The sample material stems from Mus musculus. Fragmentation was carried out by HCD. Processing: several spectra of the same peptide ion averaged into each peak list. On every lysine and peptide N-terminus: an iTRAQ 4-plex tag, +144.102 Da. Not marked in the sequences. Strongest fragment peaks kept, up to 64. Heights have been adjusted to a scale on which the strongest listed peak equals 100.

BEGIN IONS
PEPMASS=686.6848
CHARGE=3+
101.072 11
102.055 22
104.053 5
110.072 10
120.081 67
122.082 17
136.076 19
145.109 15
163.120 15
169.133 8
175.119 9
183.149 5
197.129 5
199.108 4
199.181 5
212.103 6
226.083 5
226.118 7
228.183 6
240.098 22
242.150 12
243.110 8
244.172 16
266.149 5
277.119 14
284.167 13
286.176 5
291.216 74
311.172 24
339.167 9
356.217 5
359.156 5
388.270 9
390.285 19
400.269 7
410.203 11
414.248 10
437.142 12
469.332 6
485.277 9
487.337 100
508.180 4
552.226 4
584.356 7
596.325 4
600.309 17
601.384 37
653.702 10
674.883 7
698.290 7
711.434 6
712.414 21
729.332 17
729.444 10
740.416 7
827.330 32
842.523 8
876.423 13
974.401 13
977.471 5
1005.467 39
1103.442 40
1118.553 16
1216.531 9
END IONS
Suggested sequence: SLS(+79.97)ADEFEILQNPVK 0.70; else S(+79.97)LSADEFEILQNPVK 0.30
Protein match: Retroelement silencing factor 1 (Resf1, Q5DTW7); Species: Mus musculus
Marked peaks, taking the likeliest candidate:
487.337,y3
291.216,y1
120.081,immonium F
1103.442,b8
1005.467,b8-H3PO4
601.384,y4
827.330,b6
311.172,int(NPV)
102.055,immonium E
712.414,y5-NH3
390.285,y2
600.309,b5-H3PO4
1118.553,b9-H3PO4
244.172,y3²⁺
145.109,whole tag
277.119,int(EF)
876.423,b7-H3PO4
974.401,b7
242.150,int(LQ)
101.072,immonium Q
729.444,y5
414.248,b3-H3PO4
1216.531,b9
169.133,int(PV-CO)
842.523,y6
243.110,int(QN)
698.290,b5
584.356,y4-NH3
212.103,int(NP)
469.332,y3-H2O
197.129,int(PV)
356.217,int(EIL)